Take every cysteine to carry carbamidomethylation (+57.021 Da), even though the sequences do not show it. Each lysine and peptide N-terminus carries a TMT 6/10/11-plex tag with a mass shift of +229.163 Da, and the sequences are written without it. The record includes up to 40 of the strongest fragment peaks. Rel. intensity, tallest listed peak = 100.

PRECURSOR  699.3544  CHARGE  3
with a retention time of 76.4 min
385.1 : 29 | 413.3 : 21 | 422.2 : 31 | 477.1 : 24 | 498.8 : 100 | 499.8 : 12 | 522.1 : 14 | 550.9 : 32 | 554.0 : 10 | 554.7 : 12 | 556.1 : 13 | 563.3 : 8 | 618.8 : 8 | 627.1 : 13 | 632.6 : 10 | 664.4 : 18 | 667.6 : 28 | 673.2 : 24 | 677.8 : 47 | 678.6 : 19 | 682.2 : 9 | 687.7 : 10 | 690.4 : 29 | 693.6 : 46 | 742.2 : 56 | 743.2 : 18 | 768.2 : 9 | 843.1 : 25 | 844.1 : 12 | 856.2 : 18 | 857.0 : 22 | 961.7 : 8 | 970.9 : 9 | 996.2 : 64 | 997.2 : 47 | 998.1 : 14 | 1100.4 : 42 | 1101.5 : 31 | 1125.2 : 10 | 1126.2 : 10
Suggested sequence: VLNADTQEPMMDHPLR
Confidence in the match: confident, 99%
Modifications: only the fixed ones
Precursor error: +1.0 ppm
Cleavages seen: 9 of 15
Protein match: Amyloid-beta A4 precursor protein-binding family A member 1 (Apba1, B2RUJ5)
Protein's organism: Mus musculus
Measured neutral mass: 2095.041 Da
Peak assignments:
- 385.1: y3
- 522.1: y4
- 768.2: y6
- 996.2: y8
- 498.8: y8++
- 1125.2: y9
- 563.3: y9++
- 677.8: y11++
- 556.1: b3
- 742.2: b5
- 422.2: b6++
- 1100.4: b8
- 550.9: b8++
- 856.2: b13++
- 961.7: b15++
- 627.1: y10++ or b4
- 743.2: b5 M+1
- 997.2: y8 M+1
- 1101.5: b8 M+1

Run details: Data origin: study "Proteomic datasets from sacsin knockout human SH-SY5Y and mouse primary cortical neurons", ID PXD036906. Material from Mus musculus was analysed. The protease here was trypsin. Precursor fragmentation: CID. The fragment scans are low resolution (about ±0.5 m/z).